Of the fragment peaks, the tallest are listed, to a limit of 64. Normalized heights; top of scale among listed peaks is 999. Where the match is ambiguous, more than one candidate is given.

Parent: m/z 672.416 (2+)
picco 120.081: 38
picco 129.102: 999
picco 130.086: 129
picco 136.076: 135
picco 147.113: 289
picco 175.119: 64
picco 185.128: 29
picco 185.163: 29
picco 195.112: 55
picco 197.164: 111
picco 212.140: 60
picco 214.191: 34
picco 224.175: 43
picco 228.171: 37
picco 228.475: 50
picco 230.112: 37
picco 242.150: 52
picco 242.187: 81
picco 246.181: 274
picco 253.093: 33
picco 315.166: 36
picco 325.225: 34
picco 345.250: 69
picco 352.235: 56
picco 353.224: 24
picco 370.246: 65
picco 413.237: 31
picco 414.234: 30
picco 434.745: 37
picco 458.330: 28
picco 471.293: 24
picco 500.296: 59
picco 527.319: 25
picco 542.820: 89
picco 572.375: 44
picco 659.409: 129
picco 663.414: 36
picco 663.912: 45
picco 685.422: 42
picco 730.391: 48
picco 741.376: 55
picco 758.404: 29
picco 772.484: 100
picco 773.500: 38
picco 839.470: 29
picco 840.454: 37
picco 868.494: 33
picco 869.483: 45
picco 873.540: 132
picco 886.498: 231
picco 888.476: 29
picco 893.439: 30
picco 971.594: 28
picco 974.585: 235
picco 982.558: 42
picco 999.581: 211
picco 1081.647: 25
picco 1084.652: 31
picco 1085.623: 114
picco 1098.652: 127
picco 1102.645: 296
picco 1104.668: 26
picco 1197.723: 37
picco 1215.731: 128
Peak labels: 129.102: y1-H2O; 1102.645: y10; 147.113: y1; 246.181: y2; 974.585: y9; 886.498: b8; 999.581: b9; 873.540: y8; 659.409: y6; 130.086: y1-NH3; 1215.731: y11; 1098.652: b10; 1085.623: y10-NH3; 772.484: y7; 542.820: y10-H2O^2; 242.187: b2; 345.250: y3; 370.246: b3; 500.296: b9^2; 352.235: b3-H2O; 242.150: int(IQ); 663.912: p-H2O^2 13C; 572.375: y5; 224.175: b2-H2O; 982.558: b9-NH3; 685.422: b6; 230.112: int(QT); 1197.723: b11; 228.171: y2-H2O; 434.745: b8-H2O^2; 663.414: p-H2O^2; 315.166: int(LSN); 214.191: a2; 868.494: b8-H2O; 414.234: int(SNLV); 971.594: a9; 458.330: y4; 471.293: b4
Leading candidate: KIQTTLSNLVVK 99%
PTMs: none | Elemental formula: C60H110N16O18 | Calculated monoisotopic mass: 1342.8184 Da | Bonds covered: 11 of 11 | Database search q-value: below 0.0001 | Organism: Homo sapiens | Precursor neutral mass: 1342.817 Da | Order not shown by the fragments: none

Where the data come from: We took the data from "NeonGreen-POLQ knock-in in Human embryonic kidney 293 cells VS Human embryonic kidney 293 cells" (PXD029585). The sample derives from Homo sapiens. The sample: strain: HEK-293T; material: nuclear extract; extract: mNeonGreen-Trap immunoprecipitation. Digestion enzyme: trypsin. How were the spectra acquired? On Orbitrap Exploris 480, using HCD.